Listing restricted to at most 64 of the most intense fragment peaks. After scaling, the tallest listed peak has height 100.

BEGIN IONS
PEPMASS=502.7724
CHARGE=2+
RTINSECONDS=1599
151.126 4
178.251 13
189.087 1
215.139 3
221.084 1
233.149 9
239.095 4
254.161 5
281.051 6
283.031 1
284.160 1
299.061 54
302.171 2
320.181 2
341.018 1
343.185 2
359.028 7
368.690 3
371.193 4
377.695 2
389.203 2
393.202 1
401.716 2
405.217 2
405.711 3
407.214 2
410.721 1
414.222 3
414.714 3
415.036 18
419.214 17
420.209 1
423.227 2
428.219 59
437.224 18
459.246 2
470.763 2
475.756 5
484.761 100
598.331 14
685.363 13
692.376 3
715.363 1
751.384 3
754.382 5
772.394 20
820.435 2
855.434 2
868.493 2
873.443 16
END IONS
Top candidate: RPTGSVSSTL
Certainty: 0.99
Close rivals: -
Modified residues: none
Molecular formula: C41H73N13O16
Calculated monoisotopic mass: 1003.5298 Da
Error: +0.4 ppm
Share of listed intensity explained: 40%
Cleavages seen: 5 of 9
Species: Homo sapiens
Order not shown by the fragments: R1-P2, T3-V6
Annotated peaks: 428.22 b9-H2O++ | 772.39 b8 | 437.22 b9++ | 873.44 b9 | 598.33 b6 | 685.36 b7 | 233.15 y2 | 254.16 b2 | 754.38 b8-H2O | 215.14 y2-H2O | 751.38 y8 | 407.21 y4 | 855.43 b9-H2O | 377.70 b8-H2O++ | 302.17 y3-H2O | 389.20 y4-H2O | 343.19 b7++ | 320.18 y3

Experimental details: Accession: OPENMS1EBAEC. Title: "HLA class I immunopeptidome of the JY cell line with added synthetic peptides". Sample organism: Homo sapiens. Sample details: strain: JY cell line. The spectra come from peptides that were not subjected to protease digestion. MS2 fragmentation method: CID.